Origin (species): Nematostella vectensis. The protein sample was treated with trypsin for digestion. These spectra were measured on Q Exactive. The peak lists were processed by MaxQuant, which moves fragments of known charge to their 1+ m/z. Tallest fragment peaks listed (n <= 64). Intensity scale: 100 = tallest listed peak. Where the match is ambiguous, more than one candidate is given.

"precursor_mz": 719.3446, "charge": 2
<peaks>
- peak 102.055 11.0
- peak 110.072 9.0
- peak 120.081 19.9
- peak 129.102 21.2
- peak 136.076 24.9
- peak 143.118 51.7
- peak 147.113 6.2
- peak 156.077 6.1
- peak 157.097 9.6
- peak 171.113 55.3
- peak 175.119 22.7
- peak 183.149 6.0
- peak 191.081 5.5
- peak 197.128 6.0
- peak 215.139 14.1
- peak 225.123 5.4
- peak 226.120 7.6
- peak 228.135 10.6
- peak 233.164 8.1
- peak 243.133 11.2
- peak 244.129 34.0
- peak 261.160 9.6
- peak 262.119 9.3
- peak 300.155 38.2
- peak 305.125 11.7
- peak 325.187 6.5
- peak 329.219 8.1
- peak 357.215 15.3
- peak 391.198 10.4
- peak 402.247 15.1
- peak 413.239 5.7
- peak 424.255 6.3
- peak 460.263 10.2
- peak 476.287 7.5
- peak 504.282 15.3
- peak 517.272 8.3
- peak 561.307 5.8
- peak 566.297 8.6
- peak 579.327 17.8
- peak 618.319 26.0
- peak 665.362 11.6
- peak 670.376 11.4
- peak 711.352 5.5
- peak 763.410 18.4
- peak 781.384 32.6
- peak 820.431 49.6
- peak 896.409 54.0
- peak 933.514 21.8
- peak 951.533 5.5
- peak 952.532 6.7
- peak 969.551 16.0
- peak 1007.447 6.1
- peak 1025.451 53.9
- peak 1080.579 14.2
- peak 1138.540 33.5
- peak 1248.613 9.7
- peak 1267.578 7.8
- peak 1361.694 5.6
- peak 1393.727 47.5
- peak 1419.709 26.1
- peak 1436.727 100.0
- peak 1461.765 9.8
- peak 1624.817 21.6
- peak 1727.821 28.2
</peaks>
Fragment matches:
175.119 y1
402.247 y3
517.272 y4
618.319 y5
781.384 y6
391.198 y6(2+)
896.409 y7
1025.451 y8
1138.540 y9
1267.578 y10
171.113 b2
300.155 b3
413.239 b4
1007.447 y8-18
143.118 a2
102.055 imm(E)
136.076 imm(Y)
Candidate sequences:
* GLELEDYTDNLR | 99%
Modifications: none
Formula: C61H96N16O24
Calculated mass: 1436.6783 Da
Precursor mass error: -2.6 ppm
Intensity explained: 39%
Cleavages seen: 9 of 11
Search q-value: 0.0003
Species: Nematostella vectensis